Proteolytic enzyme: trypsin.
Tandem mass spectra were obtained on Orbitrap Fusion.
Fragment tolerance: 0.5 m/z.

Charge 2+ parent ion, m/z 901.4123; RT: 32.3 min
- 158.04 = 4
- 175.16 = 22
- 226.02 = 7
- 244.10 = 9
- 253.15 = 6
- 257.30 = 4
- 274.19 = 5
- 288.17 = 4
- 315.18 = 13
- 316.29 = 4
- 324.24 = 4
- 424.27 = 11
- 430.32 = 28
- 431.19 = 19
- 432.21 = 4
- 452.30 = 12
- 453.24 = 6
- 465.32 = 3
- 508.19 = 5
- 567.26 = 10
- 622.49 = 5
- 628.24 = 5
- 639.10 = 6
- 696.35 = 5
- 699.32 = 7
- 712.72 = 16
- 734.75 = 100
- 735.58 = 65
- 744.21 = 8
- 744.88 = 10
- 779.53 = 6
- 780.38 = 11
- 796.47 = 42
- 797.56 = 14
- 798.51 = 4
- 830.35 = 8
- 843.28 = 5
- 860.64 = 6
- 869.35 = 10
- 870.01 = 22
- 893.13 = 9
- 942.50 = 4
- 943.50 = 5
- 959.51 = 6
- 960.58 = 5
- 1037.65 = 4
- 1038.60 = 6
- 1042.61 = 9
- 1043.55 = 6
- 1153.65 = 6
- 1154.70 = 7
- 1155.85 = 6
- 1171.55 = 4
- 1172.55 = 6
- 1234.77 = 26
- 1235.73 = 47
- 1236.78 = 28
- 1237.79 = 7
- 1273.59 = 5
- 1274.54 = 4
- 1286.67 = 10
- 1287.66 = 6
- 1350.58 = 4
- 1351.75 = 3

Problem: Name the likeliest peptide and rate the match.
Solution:
* GSVAHDEM[Oxidation]YPGPDGVVR 99%

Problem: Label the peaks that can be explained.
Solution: 158.04 is y1-NH3, 175.16 is y1, 244.10 is b3, 274.19 is y2, 315.18 is b4, 424.27 is a5, 430.32 is y4, 452.30 is b5, 567.26 is b6, 696.35 is b7, 699.32 is y7, 779.53 is y8-NH3, 796.47 is y8, 797.56 is y8+i, 843.28 is b8, 942.50 is y9-NH3, 959.51 is y9, 960.58 is y9+i, 1235.73 is y11, 1236.78 is y11+i, 1350.58 is y12, 1351.75 is y12+i

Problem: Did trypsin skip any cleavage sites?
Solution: Zero missed sites.

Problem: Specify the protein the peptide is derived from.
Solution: Chorismate synthase (aroC, A0QWQ9), residues 273 to 289.